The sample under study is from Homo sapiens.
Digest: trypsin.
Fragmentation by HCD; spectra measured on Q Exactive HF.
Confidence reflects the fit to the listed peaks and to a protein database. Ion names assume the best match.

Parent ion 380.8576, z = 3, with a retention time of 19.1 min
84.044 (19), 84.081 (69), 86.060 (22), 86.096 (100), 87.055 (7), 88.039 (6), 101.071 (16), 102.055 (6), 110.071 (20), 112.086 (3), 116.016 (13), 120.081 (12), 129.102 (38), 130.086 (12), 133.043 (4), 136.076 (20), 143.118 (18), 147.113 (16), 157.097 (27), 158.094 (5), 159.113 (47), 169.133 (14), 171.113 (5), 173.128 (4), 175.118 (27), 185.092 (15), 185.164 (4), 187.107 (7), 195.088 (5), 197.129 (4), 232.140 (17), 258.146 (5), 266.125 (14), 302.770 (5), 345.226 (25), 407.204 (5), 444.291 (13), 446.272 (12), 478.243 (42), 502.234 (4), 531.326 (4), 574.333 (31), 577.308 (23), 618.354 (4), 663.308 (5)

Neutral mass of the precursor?
(m/z − 1.00728) × 3 = 1139.551 Da.

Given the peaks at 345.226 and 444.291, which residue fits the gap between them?
A gap of 99.065 fits valine (V), residue mass 99.068.

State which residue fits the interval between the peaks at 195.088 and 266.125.
The observed gap, 71.037, agrees with the residue mass of alanine (A), 71.037.

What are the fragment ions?
imm L/I (86.096); imm H (110.071); imm R-NH3 (112.086); imm C(cam) (133.043); y_1-NH3+ (158.094); y_1+ (175.118); b_2+ (195.088); y_2+ (232.140); b_3+ (266.125); y_3+ (345.226); y_4+ (444.291); y_5+ (531.326); y_6+ (618.354)

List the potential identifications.
1) GHAPC[Carbamidomethyl]SSVLGR, probability 99%

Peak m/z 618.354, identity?
m/z 618.354: y_6+, the last 6 residues (SSVLGR), charge 1+.

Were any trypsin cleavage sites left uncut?
No missed sites.

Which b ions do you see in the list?
b2 and b3.

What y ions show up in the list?
y1, y2, y3, y4, y5 and y6.